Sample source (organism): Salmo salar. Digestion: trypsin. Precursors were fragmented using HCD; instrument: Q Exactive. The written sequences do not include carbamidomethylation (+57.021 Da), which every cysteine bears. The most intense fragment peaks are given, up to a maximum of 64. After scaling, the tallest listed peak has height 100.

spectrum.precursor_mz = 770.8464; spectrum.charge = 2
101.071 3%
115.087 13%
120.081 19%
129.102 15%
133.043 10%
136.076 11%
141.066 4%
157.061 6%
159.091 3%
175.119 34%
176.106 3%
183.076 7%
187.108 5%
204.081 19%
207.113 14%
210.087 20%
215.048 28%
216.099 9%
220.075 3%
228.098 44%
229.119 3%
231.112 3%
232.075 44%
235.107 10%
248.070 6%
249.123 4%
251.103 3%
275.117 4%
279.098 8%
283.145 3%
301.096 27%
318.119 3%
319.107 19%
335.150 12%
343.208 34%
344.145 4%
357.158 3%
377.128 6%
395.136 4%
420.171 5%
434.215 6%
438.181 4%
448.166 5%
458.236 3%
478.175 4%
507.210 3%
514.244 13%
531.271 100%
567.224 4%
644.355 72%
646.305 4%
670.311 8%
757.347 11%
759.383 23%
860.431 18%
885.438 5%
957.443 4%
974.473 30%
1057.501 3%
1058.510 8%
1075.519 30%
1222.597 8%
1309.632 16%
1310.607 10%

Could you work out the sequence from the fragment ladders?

Taking the precursor at m/z 770.8464 with its charge of 2+, we get a neutral mass of 1539.678 Da.

From a start of water plus a proton (19.018), the y ions read from the C-terminal end:
y1 175.119: +156.101 = R
y2 335.150: +160.031 = C(+57.02)
y3 434.215: +99.065 = V
y4 531.271: +97.056 = P
y5 644.355: +113.084 = L/I
y6 759.383: +115.028 = D
y7 860.431: +101.048 = T
y8 974.473: +114.042 = N
y9 1075.519: +101.046 = T
y10 1222.597: +147.078 = F
y11 1309.632: +87.035 = S
Remainder from the last y ion to MH+: 231.05 = maybe A + C(+57.02); order not shown

Starting from a proton (1.007), the b series reads from the N-terminus:
b2 232.075: +231.068 = maybe A + C(+57.02); order not shown
b3 319.107: +87.032 = S
b5 567.224: +248.117 = maybe F + T; order not shown

From these steps alone: [gap 231.068]SFTNTDLPVCR. Each L may be isoleucine.

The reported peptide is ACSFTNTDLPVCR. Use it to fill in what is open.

231.068: AC[Carbamidomethyl], 231.068 by calculation
Its calculated mass is 1539.681 Da, and the precursor gives 1539.678.

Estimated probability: 99%
Labelled peaks: 120.081 is imm(F) | 133.043 is imm(C(cam)) | 175.119 is y1 | 204.081 is a2 | 207.113 is internal-SF-CO | 216.099 is internal-TN | 220.075 is internal-CS-CO | 229.119 is internal-DL | 231.112 is internal-FT-H2O | 232.075 is b2 | 235.107 is internal-SF | 248.070 is internal-CS | 249.123 is internal-FT | 301.096 is b3-H2O | 319.107 is b3 | 335.150 is y2 | 357.158 is internal-PVC | 377.128 is internal-CSF-H2O | 395.136 is internal-CSF | 434.215 is y3 | 448.166 is b4-H2O | 514.244 is y4-NH3 | 531.271 is y4 | 567.224 is b5 | 644.355 is y5 | 646.305 is y11-H2O++ | 759.383 is y6 | 860.431 is y7 | 957.443 is y8-NH3 | 974.473 is y8 | 1075.519 is y9 | 1222.597 is y10 | 1309.632 is y11